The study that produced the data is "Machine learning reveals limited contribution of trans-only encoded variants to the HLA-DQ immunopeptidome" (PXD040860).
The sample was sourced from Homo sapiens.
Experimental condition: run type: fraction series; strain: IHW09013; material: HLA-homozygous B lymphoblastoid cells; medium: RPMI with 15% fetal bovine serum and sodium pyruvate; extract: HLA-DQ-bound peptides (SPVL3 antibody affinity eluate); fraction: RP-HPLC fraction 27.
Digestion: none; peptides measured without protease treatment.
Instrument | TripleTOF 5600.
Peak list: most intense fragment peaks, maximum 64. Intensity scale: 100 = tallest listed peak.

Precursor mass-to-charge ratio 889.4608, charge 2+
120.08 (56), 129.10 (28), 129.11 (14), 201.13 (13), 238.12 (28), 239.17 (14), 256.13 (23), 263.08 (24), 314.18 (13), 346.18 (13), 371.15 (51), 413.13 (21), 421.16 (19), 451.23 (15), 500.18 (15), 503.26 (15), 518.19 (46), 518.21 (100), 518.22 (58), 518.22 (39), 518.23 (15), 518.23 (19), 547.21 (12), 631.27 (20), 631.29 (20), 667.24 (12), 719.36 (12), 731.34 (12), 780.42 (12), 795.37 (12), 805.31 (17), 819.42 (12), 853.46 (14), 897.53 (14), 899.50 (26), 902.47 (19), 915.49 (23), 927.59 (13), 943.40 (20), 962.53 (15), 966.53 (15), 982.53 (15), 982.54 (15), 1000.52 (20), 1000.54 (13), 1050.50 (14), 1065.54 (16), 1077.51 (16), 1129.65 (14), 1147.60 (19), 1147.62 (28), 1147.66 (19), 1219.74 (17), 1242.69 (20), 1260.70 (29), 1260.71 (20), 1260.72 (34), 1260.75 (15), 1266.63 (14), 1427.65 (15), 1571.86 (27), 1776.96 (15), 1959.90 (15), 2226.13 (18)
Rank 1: FFKISYLTFLPSADE
Probability: 90%
Elemental formula: C87H124N16O24
Precursor error: +5.4 ppm
Protein: HLA class II histocompatibility antigen, DQ alpha 2 chain (HLA-DQA2, P01906)
Order not fixed by the main ion series: F1-L7, S12-A13, D14-E15
Ion assignments: 263.08 is y2, 421.16 is y4, 518.21 is y5, 631.29 is y6, 899.50 is b7, 1000.54 is b8, 1147.62 is b9, 1260.71 is b10, 500.18 is y5-H2O, 982.54 is b8-H2O, 1129.65 is b9-H2O, 1242.69 is b10-H2O, 238.12 is PSA-H2O internal, 256.13 is PSA internal, 371.15 is PSAD internal, 120.08 is F immonium